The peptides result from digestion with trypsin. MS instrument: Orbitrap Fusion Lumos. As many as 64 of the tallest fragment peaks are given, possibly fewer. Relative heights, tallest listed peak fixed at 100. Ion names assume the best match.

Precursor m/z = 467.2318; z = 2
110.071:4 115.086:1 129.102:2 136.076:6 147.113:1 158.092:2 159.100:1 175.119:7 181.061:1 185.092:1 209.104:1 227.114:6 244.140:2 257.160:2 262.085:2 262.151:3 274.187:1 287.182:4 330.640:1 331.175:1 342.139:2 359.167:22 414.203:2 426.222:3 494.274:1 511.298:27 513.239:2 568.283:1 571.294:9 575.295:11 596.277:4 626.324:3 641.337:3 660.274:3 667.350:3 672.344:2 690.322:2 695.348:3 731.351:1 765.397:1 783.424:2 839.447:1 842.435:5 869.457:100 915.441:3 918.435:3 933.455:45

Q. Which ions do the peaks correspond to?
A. 158.092 -> y(1)-17; 175.119 -> y(1); 227.114 -> b(2)-17; 244.140 -> b(2); 257.160 -> y(2)-17; 274.187 -> y(2); 330.640 -> b(6)^2+; 331.175 -> a(3); 342.139 -> b(3)-17; 359.167 -> b(3); 511.298 -> y(5)-64; 513.239 -> b(5); 575.295 -> y(5); 596.277 -> b(6)-64; 626.324 -> y(6)-64; 660.274 -> b(6); 690.322 -> y(6); 695.348 -> b(7)-64; 933.455 -> parent

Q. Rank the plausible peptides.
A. SRDPGM(ox)VR
Estimated confidence: confident, 99%

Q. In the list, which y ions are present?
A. y1, y2, y5 and y6.

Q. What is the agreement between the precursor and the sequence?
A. The calculated value is m/z 467.2322, and the resulting error is -0.8 ppm.